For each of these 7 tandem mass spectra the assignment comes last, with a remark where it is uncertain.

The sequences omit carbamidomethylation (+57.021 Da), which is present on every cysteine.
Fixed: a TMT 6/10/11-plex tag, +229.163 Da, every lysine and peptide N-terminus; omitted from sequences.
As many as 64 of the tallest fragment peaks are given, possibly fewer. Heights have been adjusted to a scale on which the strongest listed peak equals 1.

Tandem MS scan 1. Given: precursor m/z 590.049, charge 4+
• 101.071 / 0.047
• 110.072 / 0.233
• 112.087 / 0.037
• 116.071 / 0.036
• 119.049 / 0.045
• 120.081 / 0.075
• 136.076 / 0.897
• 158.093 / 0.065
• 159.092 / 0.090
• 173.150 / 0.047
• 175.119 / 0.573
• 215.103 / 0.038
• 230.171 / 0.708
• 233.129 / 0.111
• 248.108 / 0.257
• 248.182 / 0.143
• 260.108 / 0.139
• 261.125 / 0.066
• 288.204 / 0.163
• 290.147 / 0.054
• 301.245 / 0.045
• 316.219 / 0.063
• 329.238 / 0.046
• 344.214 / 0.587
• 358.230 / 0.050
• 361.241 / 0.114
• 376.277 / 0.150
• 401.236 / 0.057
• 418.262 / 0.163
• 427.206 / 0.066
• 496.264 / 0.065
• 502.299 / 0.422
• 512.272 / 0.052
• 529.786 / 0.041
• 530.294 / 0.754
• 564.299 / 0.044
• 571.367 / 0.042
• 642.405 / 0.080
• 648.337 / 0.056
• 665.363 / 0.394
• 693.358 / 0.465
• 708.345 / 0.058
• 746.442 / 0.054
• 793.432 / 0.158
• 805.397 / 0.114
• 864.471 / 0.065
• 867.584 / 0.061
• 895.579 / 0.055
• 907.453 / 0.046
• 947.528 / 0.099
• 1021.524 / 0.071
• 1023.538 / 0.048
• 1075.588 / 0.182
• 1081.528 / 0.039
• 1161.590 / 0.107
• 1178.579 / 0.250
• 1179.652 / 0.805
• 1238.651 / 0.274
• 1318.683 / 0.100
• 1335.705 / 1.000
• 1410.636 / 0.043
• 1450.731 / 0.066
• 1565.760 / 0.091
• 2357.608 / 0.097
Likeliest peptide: NWYVDDPYQKYHDR (0.99)
Bond coverage: 12 of 13
Protein's organism: Homo sapiens
Measured neutral mass: 2356.167 Da
Fragment matches: 1335.705 is y8, 136.076 is imm(Y), 530.294 is b2, 230.171 is tag ion, 344.214 is b1, 175.119 is y1, 693.358 is b3, 502.299 is a2, 665.363 is a3, 1238.651 is y7, 110.072 is imm(H), 1075.588 is y6, 233.129 is PY-CO internal, 1318.683 is y8-NH3, 947.528 is y5, 1565.760 is y10, 159.092 is imm(W), 427.206 is y3, 1450.731 is y9, 261.125 is PY internal, 158.093 is y1-NH3, 316.219 is a1, 746.442 is PYQK internal, 290.147 is y2, 101.071 is imm(Q), 907.453 is b5, 529.786 is y6-NH3^2, 215.103 is VD internal, 112.087 is imm(R-NH3)

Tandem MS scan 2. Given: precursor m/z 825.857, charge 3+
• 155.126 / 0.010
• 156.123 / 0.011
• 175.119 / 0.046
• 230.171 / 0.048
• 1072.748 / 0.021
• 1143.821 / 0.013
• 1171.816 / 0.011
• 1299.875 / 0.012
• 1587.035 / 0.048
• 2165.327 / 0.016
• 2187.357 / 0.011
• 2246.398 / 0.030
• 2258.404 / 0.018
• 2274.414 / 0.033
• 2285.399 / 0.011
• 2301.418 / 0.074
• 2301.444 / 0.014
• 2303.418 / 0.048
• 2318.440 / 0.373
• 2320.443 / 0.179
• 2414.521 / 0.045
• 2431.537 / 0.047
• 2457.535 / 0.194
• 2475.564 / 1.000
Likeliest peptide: KFVNFILKPQLERR (0.60)
Measured neutral mass: 2474.549 Da
Fragment matches: 2475.564 is precursor, 230.171 is tag ion, 175.119 is y1, 2301.444 is b13

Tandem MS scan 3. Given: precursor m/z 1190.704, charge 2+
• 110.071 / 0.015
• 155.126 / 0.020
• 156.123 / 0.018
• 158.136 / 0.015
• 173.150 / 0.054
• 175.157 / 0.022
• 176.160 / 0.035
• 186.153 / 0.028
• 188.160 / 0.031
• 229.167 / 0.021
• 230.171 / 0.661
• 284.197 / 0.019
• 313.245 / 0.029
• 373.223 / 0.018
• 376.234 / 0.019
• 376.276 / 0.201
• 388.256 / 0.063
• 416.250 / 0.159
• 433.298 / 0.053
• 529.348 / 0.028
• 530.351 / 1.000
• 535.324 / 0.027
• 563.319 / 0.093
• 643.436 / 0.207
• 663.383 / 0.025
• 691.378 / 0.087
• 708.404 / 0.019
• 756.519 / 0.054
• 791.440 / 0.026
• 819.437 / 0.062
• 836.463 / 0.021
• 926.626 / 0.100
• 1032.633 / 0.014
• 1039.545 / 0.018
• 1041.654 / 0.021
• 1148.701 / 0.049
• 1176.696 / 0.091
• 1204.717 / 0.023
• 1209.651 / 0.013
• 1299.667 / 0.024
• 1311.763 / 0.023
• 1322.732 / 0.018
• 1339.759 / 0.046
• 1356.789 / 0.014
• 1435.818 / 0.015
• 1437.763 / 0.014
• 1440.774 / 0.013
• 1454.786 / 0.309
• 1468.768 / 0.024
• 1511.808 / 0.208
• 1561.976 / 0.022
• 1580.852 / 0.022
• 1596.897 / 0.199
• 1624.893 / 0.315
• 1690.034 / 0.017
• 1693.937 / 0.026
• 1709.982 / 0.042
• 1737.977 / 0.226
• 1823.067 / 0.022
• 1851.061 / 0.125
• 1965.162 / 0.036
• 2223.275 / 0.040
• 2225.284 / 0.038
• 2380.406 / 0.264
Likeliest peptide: WFQQKYDGIILPGK (0.99)
Bond coverage: 13 of 13
Protein's organism: Homo sapiens
Measured neutral mass: 2379.393 Da
Fragment matches: 530.351 is y3, 230.171 is tag ion, 1624.893 is b9, 1454.786 is b7, 2380.406 is precursor, 1737.977 is b10, 1511.808 is b8, 643.436 is y4, 376.276 is y1, 1596.897 is a9, 416.250 is b1, 1851.061 is b11, 926.626 is y7, 563.319 is b2, 1176.696 is b5, 691.378 is b3, 388.256 is a1, 819.437 is b4, 756.519 is y5, 433.298 is y2, 1148.701 is a5, 1339.759 is b6, 1709.982 is a10, 1965.162 is y13, 535.324 is a2, 791.440 is a4, 663.383 is a3, 1311.763 is a6, 1204.717 is y9, 1561.976 is y10, 1823.067 is a11, 1041.654 is y8, 284.197 is GII internal, 1322.732 is b6-NH3, 1690.034 is y11, 1437.763 is b7-NH3

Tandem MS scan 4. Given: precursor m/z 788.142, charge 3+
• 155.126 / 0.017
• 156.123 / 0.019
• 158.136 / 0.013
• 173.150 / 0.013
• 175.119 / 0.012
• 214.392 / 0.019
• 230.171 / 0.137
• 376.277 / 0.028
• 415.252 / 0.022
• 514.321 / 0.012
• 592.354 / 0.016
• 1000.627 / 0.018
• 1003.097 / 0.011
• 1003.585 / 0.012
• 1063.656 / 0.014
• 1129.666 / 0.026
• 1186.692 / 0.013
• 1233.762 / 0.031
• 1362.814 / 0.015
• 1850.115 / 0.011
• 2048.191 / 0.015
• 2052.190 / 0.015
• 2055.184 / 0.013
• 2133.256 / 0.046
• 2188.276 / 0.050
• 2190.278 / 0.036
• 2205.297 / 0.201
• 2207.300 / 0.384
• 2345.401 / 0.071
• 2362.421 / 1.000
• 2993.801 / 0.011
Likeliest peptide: GQVKEEGINKSEK (0.90)
Bond coverage: 8 of 12
Protein's organism: Homo sapiens
Measured neutral mass: 2361.404 Da
Fragment matches: 2362.421 is precursor, 230.171 is tag ion, 1233.762 is y7, 376.277 is y1, 1129.666 is b6, 415.252 is b2, 1000.627 is b5, 592.354 is y3, 1362.814 is y8, 1063.656 is y5, 1186.692 is b7, 514.321 is b3

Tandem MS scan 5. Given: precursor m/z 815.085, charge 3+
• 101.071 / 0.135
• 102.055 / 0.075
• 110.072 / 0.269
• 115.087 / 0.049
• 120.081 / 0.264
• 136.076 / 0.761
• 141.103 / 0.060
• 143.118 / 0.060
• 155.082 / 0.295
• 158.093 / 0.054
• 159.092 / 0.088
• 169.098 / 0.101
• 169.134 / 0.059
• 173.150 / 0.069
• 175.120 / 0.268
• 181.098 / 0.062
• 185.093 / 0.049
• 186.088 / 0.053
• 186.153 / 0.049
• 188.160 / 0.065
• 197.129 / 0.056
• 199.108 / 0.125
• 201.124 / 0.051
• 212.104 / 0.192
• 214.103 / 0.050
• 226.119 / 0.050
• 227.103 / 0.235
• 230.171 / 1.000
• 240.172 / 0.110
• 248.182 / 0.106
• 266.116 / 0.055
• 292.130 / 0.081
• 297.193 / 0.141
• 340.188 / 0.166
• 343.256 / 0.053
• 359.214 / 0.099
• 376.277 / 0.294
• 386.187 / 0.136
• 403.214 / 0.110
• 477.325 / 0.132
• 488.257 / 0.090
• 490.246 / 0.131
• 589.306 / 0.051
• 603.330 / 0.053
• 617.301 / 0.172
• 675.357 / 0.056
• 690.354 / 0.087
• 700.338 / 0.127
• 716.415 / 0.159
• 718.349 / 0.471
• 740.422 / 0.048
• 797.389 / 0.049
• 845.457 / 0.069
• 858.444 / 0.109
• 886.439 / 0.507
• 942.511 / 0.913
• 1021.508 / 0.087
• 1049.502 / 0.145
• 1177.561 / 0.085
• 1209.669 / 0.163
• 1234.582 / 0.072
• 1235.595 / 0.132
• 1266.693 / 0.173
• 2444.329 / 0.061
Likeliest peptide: EEETPAYQGPGIPELLSPMR (0.99)
Bond coverage: 15 of 19
Protein's organism: Homo sapiens
Measured neutral mass: 2442.233 Da
Fragment matches: 230.171 is tag ion, 942.511 is y8, 136.076 is imm(Y), 886.439 is b6, 718.349 is b4, 155.082 is GP internal, 175.120 is y1, 227.103 is PE internal, 212.104 is GPG internal, 1266.693 is y12, 617.301 is b3, 340.188 is IPE internal, 1209.669 is y11, 716.415 is y6, 1049.502 is b7, 386.187 is y3-NH3, 101.071 is imm(Q), 490.246 is y4, 700.338 is b4-H2O, 199.108 is TP internal, 403.214 is y3, 858.444 is a6, 169.098 is PA internal, 359.214 is b1, 488.257 is b2, 1021.508 is a7, 690.354 is a4, 1177.561 is b8, 292.130 is YQ internal, 102.055 is imm(E), 1234.582 is b9, 845.457 is y7, 181.098 is TP-H2O internal, 141.103 is PA-CO internal, 158.093 is y1-NH3, 603.330 is y5, 186.088 is QG internal, 589.306 is a3, 201.124 is LS internal, 185.093 is SP internal, 797.389 is b5-H2O

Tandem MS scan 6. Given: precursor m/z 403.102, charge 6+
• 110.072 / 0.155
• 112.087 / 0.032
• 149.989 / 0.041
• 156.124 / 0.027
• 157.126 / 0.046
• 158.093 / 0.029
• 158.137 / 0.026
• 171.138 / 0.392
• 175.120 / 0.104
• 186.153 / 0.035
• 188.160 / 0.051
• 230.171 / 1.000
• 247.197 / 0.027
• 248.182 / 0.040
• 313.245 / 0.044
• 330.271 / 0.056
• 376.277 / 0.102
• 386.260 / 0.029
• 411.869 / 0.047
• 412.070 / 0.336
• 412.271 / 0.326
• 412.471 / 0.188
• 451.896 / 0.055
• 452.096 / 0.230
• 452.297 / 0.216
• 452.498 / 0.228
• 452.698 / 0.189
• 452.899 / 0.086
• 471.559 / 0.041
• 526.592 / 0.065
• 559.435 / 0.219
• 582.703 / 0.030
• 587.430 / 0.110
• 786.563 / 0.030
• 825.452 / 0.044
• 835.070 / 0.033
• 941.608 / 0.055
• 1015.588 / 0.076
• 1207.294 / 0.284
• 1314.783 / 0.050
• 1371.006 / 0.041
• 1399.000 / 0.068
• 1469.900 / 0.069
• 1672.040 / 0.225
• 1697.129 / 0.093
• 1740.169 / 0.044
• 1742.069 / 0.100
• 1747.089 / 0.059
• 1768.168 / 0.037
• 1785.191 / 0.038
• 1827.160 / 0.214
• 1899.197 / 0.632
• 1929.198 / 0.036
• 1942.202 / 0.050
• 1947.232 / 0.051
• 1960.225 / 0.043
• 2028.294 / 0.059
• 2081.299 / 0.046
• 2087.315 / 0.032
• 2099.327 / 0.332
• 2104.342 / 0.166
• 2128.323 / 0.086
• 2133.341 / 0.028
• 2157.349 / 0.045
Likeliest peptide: KPKKPNSANRK (0.90)
Bond coverage: 6 of 10
Protein's organism: Homo sapiens
Measured neutral mass: 2412.568 Da
Fragment matches: 230.171 is tag ion, 1207.294 is precursor^2, 559.435 is a1, 1827.160 is y10, 587.430 is b1, 376.277 is y1, 1697.129 is b7, 1015.588 is y7, 1399.000 is b4, 941.608 is b9^2, 1740.169 is a8, 1371.006 is a4, 1768.168 is b8, 112.087 is imm(R-NH3)

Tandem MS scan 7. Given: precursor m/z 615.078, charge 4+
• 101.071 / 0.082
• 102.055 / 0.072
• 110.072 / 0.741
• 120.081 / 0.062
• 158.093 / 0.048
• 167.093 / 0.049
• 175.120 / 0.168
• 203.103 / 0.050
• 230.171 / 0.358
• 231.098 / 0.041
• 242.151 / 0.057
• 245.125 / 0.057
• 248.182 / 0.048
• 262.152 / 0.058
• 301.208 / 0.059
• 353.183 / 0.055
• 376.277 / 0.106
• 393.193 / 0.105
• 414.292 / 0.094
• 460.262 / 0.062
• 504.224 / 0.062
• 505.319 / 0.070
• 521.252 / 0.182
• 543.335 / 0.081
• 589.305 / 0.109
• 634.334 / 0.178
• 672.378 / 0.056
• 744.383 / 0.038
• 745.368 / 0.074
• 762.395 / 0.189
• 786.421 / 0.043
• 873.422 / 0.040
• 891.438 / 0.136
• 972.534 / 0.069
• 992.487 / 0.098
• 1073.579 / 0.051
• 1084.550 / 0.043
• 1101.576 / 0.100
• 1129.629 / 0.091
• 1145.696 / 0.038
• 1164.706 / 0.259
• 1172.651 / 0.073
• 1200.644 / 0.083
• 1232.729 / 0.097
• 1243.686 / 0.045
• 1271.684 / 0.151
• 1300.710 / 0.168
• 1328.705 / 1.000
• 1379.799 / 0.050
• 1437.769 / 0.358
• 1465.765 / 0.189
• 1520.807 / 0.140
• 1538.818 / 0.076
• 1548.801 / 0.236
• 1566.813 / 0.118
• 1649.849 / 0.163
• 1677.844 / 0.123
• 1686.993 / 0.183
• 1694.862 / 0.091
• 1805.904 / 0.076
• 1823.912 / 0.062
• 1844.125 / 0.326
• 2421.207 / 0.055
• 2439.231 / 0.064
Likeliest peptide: AIEENNNFSKM[Oxidation]AEEK (0.45); alternatively ALEENNNFSKM[Oxidation]AEEK (0.45)
These differ only by I and L, which have the same mass.
Measured neutral mass: 2456.283 Da
Fragment matches (first sequence): 230.171 is tag ion, 376.277 is y1, 1232.729 is y7-CH4SO, 414.292 is b2, 543.335 is b3, 102.055 is imm(E), 505.319 is y2, 120.081 is imm(F), 301.208 is b1, 672.378 is b4, 1379.799 is y8-CH4SO, 786.421 is b5, 1145.696 is y6-CH4SO

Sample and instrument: Species of origin: Homo sapiens. Protein digestion was performed with trypsin. Mass spectrometer used: Q Exactive HF-X. Note that fragments of known charge are reported as if singly charged.